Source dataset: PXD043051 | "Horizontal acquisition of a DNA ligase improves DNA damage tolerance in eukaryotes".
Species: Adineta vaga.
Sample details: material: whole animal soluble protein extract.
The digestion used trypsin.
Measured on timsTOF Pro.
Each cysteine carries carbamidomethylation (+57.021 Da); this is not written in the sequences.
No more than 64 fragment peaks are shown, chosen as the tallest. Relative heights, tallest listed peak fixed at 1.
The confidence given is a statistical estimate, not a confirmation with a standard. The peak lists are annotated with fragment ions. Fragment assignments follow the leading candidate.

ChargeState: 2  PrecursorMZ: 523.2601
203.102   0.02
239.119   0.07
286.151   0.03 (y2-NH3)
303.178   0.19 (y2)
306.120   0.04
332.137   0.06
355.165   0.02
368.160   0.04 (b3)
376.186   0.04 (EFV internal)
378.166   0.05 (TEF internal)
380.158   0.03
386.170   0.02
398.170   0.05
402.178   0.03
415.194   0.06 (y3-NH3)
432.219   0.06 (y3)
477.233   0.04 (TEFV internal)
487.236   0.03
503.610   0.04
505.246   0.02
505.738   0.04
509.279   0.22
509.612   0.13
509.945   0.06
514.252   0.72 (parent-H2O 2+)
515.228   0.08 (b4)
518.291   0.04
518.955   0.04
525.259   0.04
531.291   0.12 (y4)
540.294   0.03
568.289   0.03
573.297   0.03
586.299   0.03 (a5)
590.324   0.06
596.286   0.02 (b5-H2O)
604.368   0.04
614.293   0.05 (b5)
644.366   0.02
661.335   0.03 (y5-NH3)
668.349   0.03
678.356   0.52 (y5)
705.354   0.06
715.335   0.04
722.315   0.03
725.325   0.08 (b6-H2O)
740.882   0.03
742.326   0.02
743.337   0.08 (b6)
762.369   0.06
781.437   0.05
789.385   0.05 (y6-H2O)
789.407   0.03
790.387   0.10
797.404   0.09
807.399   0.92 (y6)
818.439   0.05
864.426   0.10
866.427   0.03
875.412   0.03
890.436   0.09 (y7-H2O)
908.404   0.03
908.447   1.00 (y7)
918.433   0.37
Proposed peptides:
- HTEFVEQR, probability 0.99
Modifications: none
Elemental formula: C45H68N14O15
Error: +6.5 ppm
Cleavages seen: 6 of 7
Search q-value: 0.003
Residues the ladder does not order: Q7-R8